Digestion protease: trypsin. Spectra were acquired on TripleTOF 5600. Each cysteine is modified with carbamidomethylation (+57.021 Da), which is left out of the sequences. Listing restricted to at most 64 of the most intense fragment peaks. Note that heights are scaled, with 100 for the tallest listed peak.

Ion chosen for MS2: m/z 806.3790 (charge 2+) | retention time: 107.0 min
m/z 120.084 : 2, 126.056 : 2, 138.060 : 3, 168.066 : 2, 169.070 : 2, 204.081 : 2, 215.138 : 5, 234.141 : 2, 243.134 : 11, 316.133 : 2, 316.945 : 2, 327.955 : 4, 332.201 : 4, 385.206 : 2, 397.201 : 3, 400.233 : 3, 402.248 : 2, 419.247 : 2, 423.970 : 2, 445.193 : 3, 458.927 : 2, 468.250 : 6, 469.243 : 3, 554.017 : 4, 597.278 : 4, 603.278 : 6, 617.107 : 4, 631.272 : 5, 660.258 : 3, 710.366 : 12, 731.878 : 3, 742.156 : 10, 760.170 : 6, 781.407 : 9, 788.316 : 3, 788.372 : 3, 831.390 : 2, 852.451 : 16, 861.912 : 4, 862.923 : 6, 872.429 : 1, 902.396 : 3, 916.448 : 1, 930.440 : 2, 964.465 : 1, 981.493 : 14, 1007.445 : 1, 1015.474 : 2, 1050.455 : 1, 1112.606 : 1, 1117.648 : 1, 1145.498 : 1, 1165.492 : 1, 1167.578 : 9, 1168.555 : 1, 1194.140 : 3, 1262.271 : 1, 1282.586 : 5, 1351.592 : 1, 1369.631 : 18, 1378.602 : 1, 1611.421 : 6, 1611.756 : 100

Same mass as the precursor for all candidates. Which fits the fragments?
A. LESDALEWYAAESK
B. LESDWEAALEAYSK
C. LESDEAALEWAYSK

It is B, LESDWEAALEAYSK.

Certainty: high
Assigned peaks:
234.141: y2
397.201: y3
468.250: y4
597.278: y5
710.366: y6
781.407: y7
852.451: y8
981.493: y9
1167.578: y10
1282.586: y11
1369.631: y12
243.134: b2
445.193: b4
631.272: b5
902.396: b8
1015.474: b9
1378.602: b12
964.465: y9-NH3
1351.592: y12-H2O
215.138: a2
603.278: a5
1611.756: precursor
385.206: int EAAL